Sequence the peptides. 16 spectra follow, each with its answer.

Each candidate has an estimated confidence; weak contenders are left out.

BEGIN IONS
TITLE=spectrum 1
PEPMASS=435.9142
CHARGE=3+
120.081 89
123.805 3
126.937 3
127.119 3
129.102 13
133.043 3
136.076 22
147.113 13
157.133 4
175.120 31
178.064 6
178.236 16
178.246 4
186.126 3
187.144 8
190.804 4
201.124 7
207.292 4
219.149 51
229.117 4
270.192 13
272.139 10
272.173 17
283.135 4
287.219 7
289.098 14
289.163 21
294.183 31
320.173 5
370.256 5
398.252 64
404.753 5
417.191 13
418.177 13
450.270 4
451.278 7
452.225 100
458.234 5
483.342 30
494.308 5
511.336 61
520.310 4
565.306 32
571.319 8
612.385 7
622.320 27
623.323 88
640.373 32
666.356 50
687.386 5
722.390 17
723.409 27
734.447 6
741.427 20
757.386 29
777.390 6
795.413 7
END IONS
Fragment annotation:
y1: 175.120
y2: 289.163
y3: 452.225
y4: 565.306
y5: 666.356
b2: 270.192
b3: 398.252
b4: 511.336
b5: 640.373
b6: 741.427
y2-NH3: 272.139
y6-H2O: 777.390
b4-NH3: 494.308
b6-H2O: 723.409
a3: 370.256
a4: 483.342
a5: 612.385
immonium Y: 136.076
Assignment: RLQLETLYNR (99%)
Chemical formula: C57H96N18O17; Theoretical neutral mass: 1304.7201 Da; Share of listed intensity explained: 49%; Bond coverage: 8 of 9; Observed mass: 1304.721 Da; Residues whose order the peaks leave open: R1-L2

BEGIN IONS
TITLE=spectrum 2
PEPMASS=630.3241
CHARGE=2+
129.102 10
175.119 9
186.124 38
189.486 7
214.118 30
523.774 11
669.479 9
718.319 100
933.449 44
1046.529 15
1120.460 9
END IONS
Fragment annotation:
y1: 175.119
y6: 718.319
y8: 933.449
y9: 1046.529
y9++: 523.774
b2: 214.118
a2: 186.124
Assignment: NVISKPMAEDR (90%)
Chemical formula: C52H90N16O18S; Theoretical neutral mass: 1258.6340 Da; Share of listed intensity explained: 88%; Bond coverage: 4 of 10; Observed mass: 1258.634 Da; Residues whose order the peaks leave open: N1-V2, S4-K5, P6-D10

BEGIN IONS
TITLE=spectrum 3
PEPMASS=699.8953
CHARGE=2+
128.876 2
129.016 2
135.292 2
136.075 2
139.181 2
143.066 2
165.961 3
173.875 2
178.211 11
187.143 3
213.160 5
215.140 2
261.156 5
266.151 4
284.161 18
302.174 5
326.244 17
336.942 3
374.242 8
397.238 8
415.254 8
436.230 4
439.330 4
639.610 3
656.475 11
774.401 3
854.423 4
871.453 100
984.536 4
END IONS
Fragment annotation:
y7: 774.401
y8: 871.453
y8++: 436.230
y9: 984.536
b3: 302.174
b4: 415.254
y8-NH3: 854.423
b3-H2O: 284.161
internal TI-CO: 187.143
internal TI: 215.140
Assignment: ISTIIPPTNDLSK (90%)
Chemical formula: C62H107N15O21; Theoretical neutral mass: 1397.7766 Da; Share of listed intensity explained: 62%; Bond coverage: 4 of 12; Observed mass: 1397.776 Da; Residues whose order the peaks leave open: I1-T3, P7-K13

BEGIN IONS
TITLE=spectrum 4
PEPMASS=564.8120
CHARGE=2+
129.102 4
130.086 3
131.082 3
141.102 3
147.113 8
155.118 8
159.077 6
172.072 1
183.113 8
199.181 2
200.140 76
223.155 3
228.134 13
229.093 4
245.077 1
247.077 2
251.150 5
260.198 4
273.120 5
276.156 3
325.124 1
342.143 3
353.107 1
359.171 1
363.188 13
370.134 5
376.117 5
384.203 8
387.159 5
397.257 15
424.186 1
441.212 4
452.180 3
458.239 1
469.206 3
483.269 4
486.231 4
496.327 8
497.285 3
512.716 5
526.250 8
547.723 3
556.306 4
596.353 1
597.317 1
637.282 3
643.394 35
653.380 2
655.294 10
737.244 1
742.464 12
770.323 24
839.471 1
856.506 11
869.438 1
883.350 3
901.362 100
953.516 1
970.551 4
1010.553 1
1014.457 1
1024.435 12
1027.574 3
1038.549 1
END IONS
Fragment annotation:
y1: 147.113
y2: 260.198
y3: 397.257
y4: 496.327
y5: 643.394
y6: 742.464
y7: 856.506
y8: 970.551
y9: 1027.574
b2: 159.077
b3: 273.120
b4: 387.159
b5: 486.231
y1-H2O: 129.102
y1-NH3: 130.086
y8-NH3: 953.516
y9-NH3: 1010.553
b4-NH3: 370.134
b5-NH3: 469.206
a2: 131.082
a4: 359.171
a5: 458.239
precursor-NH3++: 556.306
internal FVH: 384.203
internal VFVH: 483.269
internal FVHI: 497.285
Assignment: TGNNVFVHIK (99%)
Chemical formula: C51H81N15O14; Theoretical neutral mass: 1127.6087 Da; Share of listed intensity explained: 32%; Bond coverage: 9 of 9; Observed mass: 1127.609 Da; Residues whose order the peaks leave open: none

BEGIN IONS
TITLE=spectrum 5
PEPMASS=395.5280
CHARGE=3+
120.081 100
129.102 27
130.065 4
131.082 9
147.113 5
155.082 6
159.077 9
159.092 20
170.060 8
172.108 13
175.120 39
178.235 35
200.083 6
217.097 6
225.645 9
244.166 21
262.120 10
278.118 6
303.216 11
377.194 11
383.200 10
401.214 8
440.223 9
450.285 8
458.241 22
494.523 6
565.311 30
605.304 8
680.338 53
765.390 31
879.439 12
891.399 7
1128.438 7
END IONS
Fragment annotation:
y1: 175.120
y6: 765.390
y6++: 383.200
y7: 879.439
y7++: 440.223
b2: 159.077
a2: 131.082
immonium F: 120.081
Assignment: SAFNYVAQER (90%)
Chemical formula: C52H77N15O17; Theoretical neutral mass: 1183.5622 Da; Share of listed intensity explained: 39%; Bond coverage: 4 of 9; Observed mass: 1183.562 Da; Residues whose order the peaks leave open: S1-A2, Y5-E9

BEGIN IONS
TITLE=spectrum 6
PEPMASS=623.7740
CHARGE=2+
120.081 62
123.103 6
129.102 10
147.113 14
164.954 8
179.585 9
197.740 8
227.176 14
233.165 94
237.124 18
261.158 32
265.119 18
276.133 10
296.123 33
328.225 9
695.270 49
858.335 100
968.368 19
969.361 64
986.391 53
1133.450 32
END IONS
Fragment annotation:
y1: 147.113
y6: 695.270
y7: 858.335
y8: 986.391
y9: 1133.450
b2: 261.158
y1-H2O: 129.102
y8-NH3: 969.361
a2: 233.165
internal FQ: 276.133
immonium F: 120.081
Assignment: IFQYC[Carbamidomethyl]DASDK (99%)
Chemical formula: C54H79N13O19S; Theoretical neutral mass: 1245.5336 Da; Share of listed intensity explained: 79%; Bond coverage: 5 of 9; Observed mass: 1245.533 Da; Residues whose order the peaks leave open: C5-D9

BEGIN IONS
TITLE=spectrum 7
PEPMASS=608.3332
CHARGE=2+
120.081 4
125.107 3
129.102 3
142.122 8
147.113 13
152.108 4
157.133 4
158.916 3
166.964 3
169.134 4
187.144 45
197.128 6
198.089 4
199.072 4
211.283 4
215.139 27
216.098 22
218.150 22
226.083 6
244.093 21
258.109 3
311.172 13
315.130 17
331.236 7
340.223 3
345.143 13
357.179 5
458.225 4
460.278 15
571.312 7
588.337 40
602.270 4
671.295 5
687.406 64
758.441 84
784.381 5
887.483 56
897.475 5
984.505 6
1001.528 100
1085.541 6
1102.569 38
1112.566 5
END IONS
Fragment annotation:
y1: 147.113
y2: 218.150
y3: 331.236
y4: 460.278
y5: 588.337
y6: 687.406
y7: 758.441
y8: 887.483
y9: 1001.528
y10: 1102.569
b2: 215.139
b4: 458.225
y1-H2O: 129.102
y5-NH3: 571.312
y9-NH3: 984.505
y10-NH3: 1085.541
b2-H2O: 197.128
b3-H2O: 311.172
a2: 187.144
internal TN-H2O: 198.089
internal TN: 216.098
internal NE-H2O: 226.083
internal NE: 244.093
internal QE: 258.109
internal NEA: 315.130
internal TNE: 345.143
internal VQE: 357.179
Assignment: LTNEAVQEIAK (99%)
Chemical formula: C52H90N14O19; Theoretical neutral mass: 1214.6507 Da; Share of listed intensity explained: 91%; Bond coverage: 10 of 10; Observed mass: 1214.652 Da; Residues whose order the peaks leave open: none

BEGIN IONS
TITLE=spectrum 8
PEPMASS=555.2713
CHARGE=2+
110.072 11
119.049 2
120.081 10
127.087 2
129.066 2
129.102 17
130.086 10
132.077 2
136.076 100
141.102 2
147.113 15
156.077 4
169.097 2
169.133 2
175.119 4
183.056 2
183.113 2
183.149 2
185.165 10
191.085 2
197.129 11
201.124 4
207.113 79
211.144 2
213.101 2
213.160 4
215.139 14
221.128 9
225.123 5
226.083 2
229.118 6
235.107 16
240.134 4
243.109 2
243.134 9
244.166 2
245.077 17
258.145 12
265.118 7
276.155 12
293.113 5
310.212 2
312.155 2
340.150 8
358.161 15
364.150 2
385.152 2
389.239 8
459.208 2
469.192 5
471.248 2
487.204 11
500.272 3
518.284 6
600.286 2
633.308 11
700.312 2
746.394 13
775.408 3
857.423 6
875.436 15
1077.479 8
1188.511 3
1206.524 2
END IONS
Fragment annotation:
y1: 147.113
y2: 276.155
y3: 389.239
y4: 518.284
y5: 633.308
y6: 746.394
y7: 875.436
b2: 235.107
b3: 364.150
y1-H2O: 129.102
y1-NH3: 130.086
y2-H2O: 258.145
y4-H2O: 500.272
y7-H2O: 857.423
a2: 207.113
internal LD-CO: 201.124
internal EL-CO: 215.139
internal EL-H2O: 225.123
internal LD: 229.118
internal EL: 243.134
internal DE: 245.077
internal YE-CO: 265.118
internal YE: 293.113
internal ELD-H2O: 340.150
internal ELD: 358.161
internal LDEI: 471.248
internal ELDE: 487.204
immonium Y: 136.076
Assignment: AYELDEIEK (99%)
Chemical formula: C49H76N10O19; Theoretical neutral mass: 1108.5288 Da; Share of listed intensity explained: 77%; Bond coverage: 7 of 8; Observed mass: 1108.528 Da; Residues whose order the peaks leave open: A1-Y2

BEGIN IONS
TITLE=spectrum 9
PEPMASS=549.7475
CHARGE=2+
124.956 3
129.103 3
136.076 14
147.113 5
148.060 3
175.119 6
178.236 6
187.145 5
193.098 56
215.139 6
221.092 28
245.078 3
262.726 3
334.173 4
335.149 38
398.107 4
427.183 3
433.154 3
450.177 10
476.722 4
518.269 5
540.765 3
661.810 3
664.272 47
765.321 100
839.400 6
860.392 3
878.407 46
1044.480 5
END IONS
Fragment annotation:
y1: 175.119
y2: 335.149
y3: 450.177
y5: 664.272
y6: 765.321
y7: 878.407
b2: 221.092
b3: 334.173
y3-NH3: 433.154
y7-H2O: 860.392
a2: 193.098
internal LT-CO: 187.145
internal LT: 215.139
immonium Y: 136.076
Assignment: GYLTDVDC[Carbamidomethyl]R (99%)
Chemical formula: C45H71N13O17S; Theoretical neutral mass: 1097.4812 Da; Share of listed intensity explained: 86%; Bond coverage: 6 of 8; Observed mass: 1097.480 Da; Residues whose order the peaks leave open: G1-Y2, D5-V6

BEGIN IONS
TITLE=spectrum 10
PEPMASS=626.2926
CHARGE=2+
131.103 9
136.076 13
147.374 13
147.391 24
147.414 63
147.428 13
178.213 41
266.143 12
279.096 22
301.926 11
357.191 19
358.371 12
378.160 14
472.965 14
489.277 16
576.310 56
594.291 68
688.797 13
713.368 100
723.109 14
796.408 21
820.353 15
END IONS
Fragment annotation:
y4: 489.277
y5: 576.310
y6: 713.368
y6++: 357.191
b2: 279.096
y7-CH4SO: 796.408
precursor-CH4SO++: 594.291
immonium Y: 136.076
Assignment: YDLM[Oxidation]HSVNTR (90%)
Chemical formula: C52H82N16O18S; Theoretical neutral mass: 1250.5714 Da; Share of listed intensity explained: 54%; Bond coverage: 4 of 9; Observed mass: 1250.571 Da; Residues whose order the peaks leave open: Y1-D2, L3-M4, V7-R10

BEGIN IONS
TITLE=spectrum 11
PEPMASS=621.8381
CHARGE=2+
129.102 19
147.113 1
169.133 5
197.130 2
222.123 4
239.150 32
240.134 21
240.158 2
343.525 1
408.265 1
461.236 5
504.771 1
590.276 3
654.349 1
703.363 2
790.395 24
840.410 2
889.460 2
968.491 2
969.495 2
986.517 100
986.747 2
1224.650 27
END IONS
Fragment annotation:
y1: 147.113
y4: 461.236
y5: 590.276
y6: 703.363
y7: 790.395
y8: 889.460
y9: 986.517
y1-H2O: 129.102
y9-NH3: 969.495
b2-H2O: 239.150
b2-NH3: 240.134
internal PV-CO: 169.133
internal PV: 197.130
internal PVSLEQ: 654.349
Assignment: QKPVSLEQGEK (99%)
Chemical formula: C53H91N15O19; Theoretical neutral mass: 1241.6616 Da; Share of listed intensity explained: 84%; Bond coverage: 7 of 10; Observed mass: 1241.662 Da; Residues whose order the peaks leave open: Q1-K2, Q8-E10

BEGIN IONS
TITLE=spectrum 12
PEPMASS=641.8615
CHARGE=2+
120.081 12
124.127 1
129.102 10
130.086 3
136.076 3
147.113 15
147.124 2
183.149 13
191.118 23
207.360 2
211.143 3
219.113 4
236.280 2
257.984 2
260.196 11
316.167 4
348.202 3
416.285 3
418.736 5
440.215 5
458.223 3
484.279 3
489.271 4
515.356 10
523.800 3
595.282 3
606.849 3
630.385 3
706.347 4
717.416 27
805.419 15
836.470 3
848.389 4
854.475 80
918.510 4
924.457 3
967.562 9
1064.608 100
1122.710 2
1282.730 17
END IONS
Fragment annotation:
y1: 147.113
y2: 260.196
y4: 416.285
y5: 515.356
y6: 630.385
y7: 717.416
y8: 854.475
y9: 967.562
y9++: 484.279
y10: 1064.608
b2: 219.113
b3: 316.167
b9: 924.457
y1-H2O: 129.102
y1-NH3: 130.086
y8-H2O: 836.470
y8-H2O++: 418.736
y10-H2O++: 523.800
a2: 191.118
internal PL-CO: 183.149
internal PL: 211.143
internal PLH: 348.202
immonium F: 120.081
Assignment: AFPLHSDVGVLK (99%)
Chemical formula: C60H95N15O16; Theoretical neutral mass: 1281.7081 Da; Share of listed intensity explained: 82%; Bond coverage: 10 of 11; Observed mass: 1281.708 Da; Residues whose order the peaks leave open: A1-F2

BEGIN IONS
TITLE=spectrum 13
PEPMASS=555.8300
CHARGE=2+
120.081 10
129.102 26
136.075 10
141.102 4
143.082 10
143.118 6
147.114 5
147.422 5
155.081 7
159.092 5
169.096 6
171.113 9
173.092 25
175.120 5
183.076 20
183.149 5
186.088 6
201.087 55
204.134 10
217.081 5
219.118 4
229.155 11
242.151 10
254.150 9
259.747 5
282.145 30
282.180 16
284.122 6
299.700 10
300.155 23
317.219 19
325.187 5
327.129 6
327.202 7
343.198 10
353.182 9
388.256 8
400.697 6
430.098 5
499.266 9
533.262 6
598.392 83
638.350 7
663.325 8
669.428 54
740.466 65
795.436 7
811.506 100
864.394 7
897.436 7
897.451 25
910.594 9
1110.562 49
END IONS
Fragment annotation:
y1: 147.114
y2: 204.134
y3: 317.219
y4: 388.256
y6: 598.392
y6++: 299.700
y7: 669.428
y8: 740.466
y9: 811.506
b2: 201.087
b3: 300.155
y1-H2O: 129.102
b2-H2O: 183.076
b3-H2O: 282.145
b4-H2O: 353.182
a2: 173.092
internal AP-CO: 141.102
internal AA: 143.082
internal AV-CO: 143.118
internal AP: 169.096
internal AV: 171.113
internal AVA: 242.151
internal APL: 282.180
Assignment: EAVAAAPLALGK (99%)
Chemical formula: C50H87N13O15; Theoretical neutral mass: 1109.6445 Da; Share of listed intensity explained: 69%; Bond coverage: 9 of 11; Observed mass: 1109.645 Da; Residues whose order the peaks leave open: E1-A2, P7-L8

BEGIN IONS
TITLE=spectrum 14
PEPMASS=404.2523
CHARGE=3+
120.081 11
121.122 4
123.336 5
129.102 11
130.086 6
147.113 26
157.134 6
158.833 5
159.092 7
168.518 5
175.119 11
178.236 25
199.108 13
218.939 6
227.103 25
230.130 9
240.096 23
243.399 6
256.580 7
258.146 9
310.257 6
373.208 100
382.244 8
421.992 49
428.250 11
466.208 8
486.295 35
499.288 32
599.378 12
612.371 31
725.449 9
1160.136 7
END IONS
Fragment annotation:
y1: 147.113
y3: 373.208
y4: 486.295
y5: 599.378
b4: 428.250
b5: 499.288
b6: 612.371
b7: 725.449
y1-H2O: 129.102
y1-NH3: 130.086
y2-H2O: 258.146
internal PE-CO: 199.108
internal PE: 227.103
Assignment: KLADALILPEK (99%)
Chemical formula: C56H99N13O16; Theoretical neutral mass: 1209.7333 Da; Share of listed intensity explained: 61%; Bond coverage: 6 of 10; Observed mass: 1209.735 Da; Residues whose order the peaks leave open: K1-D4, P9-E10

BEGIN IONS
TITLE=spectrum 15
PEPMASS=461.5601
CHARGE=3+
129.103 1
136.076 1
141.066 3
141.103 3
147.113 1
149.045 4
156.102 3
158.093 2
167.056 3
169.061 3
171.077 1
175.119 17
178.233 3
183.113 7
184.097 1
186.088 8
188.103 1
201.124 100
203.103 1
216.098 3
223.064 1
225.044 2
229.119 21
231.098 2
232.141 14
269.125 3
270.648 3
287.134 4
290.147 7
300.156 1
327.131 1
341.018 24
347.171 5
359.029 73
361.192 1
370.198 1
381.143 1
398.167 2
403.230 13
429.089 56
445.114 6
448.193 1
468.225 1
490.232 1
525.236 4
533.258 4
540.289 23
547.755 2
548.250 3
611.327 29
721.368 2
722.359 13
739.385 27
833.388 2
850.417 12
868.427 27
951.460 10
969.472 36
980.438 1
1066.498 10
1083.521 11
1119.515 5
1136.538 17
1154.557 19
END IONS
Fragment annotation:
y1: 175.119
y2: 290.147
y3: 403.230
y4: 540.289
y4++: 270.648
y5: 611.327
y6: 739.385
y6++: 370.198
y7: 868.427
y8: 969.472
y9: 1083.521
y10: 1154.557
b2: 229.119
b3: 300.156
b9: 980.438
y1-NH3: 158.093
y6-H2O: 721.368
y6-NH3: 722.359
y6-H2O++: 361.192
y7-H2O: 850.417
y8-H2O: 951.460
y9-NH3: 1066.498
y9-H2O++: 533.258
y10-H2O: 1136.538
a2: 201.124
internal AN: 186.088
internal NT-CO: 188.103
internal TE-CO: 203.103
internal NT: 216.098
internal TE: 231.098
internal ANT-H2O: 269.125
internal ANT: 287.134
Assignment: DLANTEQAHLDR (99%)
Chemical formula: C56H91N19O22; Theoretical neutral mass: 1381.6586 Da; Share of listed intensity explained: 64%; Bond coverage: 10 of 11; Observed mass: 1381.658 Da; Residues whose order the peaks leave open: D1-L2

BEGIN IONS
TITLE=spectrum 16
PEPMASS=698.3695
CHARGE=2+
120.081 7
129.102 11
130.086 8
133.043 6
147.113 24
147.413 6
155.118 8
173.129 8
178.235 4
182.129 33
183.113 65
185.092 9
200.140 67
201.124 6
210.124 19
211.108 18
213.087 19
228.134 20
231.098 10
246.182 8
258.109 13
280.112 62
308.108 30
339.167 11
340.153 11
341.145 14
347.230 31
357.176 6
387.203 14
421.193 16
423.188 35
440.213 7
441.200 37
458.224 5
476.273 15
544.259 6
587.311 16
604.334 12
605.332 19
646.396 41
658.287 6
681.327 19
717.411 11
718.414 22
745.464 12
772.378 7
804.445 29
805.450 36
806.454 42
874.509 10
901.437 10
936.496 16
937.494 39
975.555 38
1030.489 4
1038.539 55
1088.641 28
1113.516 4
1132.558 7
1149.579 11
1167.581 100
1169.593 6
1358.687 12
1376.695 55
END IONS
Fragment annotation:
y1: 147.113
y6: 646.396
y7: 745.464
y8: 874.509
y9: 975.555
y10: 1088.641
b2: 308.108
b3: 421.193
y1-H2O: 129.102
y1-NH3: 130.086
a1: 133.043
a2: 280.112
internal PAFA: 387.203
immonium F: 120.081
Assignment: C[Carbamidomethyl]FLTEVPAFAIK (99%)
Chemical formula: C66H102N14O17S; Theoretical neutral mass: 1394.7268 Da; Share of listed intensity explained: 23%; Bond coverage: 6 of 11; Observed mass: 1394.724 Da; Residues whose order the peaks leave open: C1-F2, P7-I11

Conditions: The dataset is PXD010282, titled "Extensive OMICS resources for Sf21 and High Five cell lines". Species in the dataset: Spodoptera frugiperda and Trichoplusia ni. Proteins were proteolysed with trypsin. These are deconvoluted peaks, so an ion of higher charge, the precursor included, can appear at its 1+ m/z.